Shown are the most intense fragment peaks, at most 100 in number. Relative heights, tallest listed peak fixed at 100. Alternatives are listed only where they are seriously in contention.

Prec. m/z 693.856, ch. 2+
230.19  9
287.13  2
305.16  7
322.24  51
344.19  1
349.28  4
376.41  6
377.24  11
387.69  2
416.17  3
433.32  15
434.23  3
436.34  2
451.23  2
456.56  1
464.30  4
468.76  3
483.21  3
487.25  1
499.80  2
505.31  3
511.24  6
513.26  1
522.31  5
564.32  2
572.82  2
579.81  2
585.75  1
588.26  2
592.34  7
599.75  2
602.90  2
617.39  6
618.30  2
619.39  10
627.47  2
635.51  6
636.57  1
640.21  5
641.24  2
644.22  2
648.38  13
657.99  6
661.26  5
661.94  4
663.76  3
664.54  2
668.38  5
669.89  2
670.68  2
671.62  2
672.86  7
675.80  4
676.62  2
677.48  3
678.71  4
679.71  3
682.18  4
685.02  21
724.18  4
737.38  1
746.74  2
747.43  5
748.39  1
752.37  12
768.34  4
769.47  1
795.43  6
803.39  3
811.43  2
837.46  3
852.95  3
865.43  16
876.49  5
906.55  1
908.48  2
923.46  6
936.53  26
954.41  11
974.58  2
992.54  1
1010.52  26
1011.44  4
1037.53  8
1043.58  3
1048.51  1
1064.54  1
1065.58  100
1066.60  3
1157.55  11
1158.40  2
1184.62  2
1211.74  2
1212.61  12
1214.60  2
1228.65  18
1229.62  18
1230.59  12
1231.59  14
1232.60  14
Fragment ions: {"322.24": "y2 +FR", "522.31": "y4 +AE", "635.51": "y5 +L", "795.43": "y6 +C(cam)", "923.46": "y7 +Q", "1010.52": "y8 +S", "377.24": "b1 +(tmt)-F", "464.30": "b2 +S", "592.34": "b3 +Q", "752.37": "b4 +C(cam)", "865.43": "b5 +L", "936.53": "b6 +A", "1065.58": "b7 +E", "1212.61": "b8 +F", "305.16": "y2-NH3", "433.32": "y3-H2O", "505.31": "y4-NH3", "617.39": "y5-H2O", "349.28": "a1", "564.32": "a3", "837.46": "a5", "1037.53": "a7", "685.02": "precursor-H2O^2", "636.57": "y5 M+1", "1011.44": "y8 M+1", "1066.60": "b7 M+1"}
Peptide call: (tmt)-FSQC(cam)LAEFR
Match probability: 0.99
Alternative assignments: none found
Mods: a TMT 6/10/11-plex tag on the N-terminus and carbamidomethylation on C4; Molecular formula: C59[13C]4H96N15[15N]O17S; Intensity explained: 55%; From protein: Isoform 2 of Mesoderm induction early response protein 1 (MIER1, Q8N108-12); Protein positions: 29-37; Organism: Homo sapiens; Precursor neutral mass: 1385.697 Da; Residues whose order the peaks leave open: none

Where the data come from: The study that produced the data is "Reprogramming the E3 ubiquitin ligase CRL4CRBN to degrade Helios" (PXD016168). This one is from Homo sapiens. Experimental condition: run type: fraction series; strain: Jurkat; material: cells; health: T-cell acute lymphoblastic leukemia cell line; time: 4 hours; tmt channels: vehicle (DMSO) x3, ALV1 1 µM, ALV2 1 µM; fraction: 9. The proteins were cleaved with trypsin. Acquired on Orbitrap Fusion Lumos with CID. Expect fragment mass errors of up to 0.5 m/z.